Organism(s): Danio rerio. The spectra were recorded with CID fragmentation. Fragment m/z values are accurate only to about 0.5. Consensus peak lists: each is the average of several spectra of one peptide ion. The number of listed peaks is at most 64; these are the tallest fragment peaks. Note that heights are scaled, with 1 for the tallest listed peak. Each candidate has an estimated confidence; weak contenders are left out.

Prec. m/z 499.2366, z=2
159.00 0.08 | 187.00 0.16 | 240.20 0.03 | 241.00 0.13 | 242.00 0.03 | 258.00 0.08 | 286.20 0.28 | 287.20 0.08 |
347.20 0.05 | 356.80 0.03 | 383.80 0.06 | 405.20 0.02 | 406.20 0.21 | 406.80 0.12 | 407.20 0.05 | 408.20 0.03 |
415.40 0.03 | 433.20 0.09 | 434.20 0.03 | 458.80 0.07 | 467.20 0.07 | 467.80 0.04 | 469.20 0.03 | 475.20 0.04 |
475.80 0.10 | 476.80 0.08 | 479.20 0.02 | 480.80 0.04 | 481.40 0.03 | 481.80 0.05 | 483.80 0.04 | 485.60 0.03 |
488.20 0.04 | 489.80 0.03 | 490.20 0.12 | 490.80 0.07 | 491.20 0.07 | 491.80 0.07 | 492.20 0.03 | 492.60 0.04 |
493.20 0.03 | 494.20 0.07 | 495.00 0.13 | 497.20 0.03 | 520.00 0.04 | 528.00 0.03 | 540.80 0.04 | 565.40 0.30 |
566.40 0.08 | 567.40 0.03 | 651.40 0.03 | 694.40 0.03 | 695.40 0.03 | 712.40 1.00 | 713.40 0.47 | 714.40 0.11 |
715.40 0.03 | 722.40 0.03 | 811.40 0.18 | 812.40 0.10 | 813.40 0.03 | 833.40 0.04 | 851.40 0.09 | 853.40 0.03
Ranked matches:
* DAVFAM(+15.99)AEK - very strong, 99%
Modifications: oxidation on M6
Calculated monoisotopic mass: 996.4586 Da
Order not fixed by the main ion series: D1-A2
Ions assigned: 159.00 a2, 187.00 b2, 286.20 b3, 347.20 y3, 405.20 a4, 406.20 y7^2+, 433.20 b4, 434.20 b4 M+1, 490.20 precursor-18^2+, 494.20 y4, 565.40 y5, 566.40 y5 M+1, 651.40 b6, 695.40 y6-17, 712.40 y6, 713.40 y6 M+1, 722.40 b7, 811.40 y7, 812.40 y7 M+1, 833.40 b8-18, 851.40 b8